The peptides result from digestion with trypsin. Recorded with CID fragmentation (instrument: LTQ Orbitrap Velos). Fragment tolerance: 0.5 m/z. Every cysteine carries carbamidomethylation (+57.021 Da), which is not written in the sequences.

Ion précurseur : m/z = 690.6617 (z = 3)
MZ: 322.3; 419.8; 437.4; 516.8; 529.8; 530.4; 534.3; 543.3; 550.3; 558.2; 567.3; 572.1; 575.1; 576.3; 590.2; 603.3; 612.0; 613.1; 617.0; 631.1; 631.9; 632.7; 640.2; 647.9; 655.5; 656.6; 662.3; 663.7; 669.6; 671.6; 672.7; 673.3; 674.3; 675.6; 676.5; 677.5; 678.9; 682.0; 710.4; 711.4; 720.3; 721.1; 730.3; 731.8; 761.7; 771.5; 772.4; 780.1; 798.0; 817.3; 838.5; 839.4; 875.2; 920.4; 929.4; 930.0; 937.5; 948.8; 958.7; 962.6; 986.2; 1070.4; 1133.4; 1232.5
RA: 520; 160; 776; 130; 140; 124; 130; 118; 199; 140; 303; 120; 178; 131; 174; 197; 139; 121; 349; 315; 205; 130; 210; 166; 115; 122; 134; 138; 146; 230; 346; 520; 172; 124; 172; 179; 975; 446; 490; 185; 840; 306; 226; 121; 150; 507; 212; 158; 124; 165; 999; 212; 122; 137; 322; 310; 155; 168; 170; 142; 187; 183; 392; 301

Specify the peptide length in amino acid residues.
Number of residues: 17.

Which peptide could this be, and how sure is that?
IVADMTPEEFVQCIDFR
Conf.: 0.99

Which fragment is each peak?
- y(2), 322.3
- y(3), 437.4
- y(4), 550.3
- y(5), 710.4
- y(6), 838.5
- y(6)^2, 419.8
- y(7), 937.5
- y(11)^2, 720.3
- y(15)^2, 929.4
- b(5), 530.4
- b(10), 1133.4
- b(10)^2, 567.3
- b(11), 1232.5
- b(11)^2, 617.0
- b(14)^2, 817.3
- b(15)^2, 875.2
- b(16)^2, 948.8
- y(7)-17 or y(15)-18^2, 920.4
- y(5) iso1, 711.4
- y(6) iso1, 839.4

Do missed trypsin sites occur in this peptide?
The peptide contains none.

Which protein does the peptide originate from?
L-galactonate dehydratase like protein (HYQ45_006548, A0A8I3AVJ3), residues 136 to 152 (shared; other genes: 2).

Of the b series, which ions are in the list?
b5, b10, b11, b14, b15 and b16.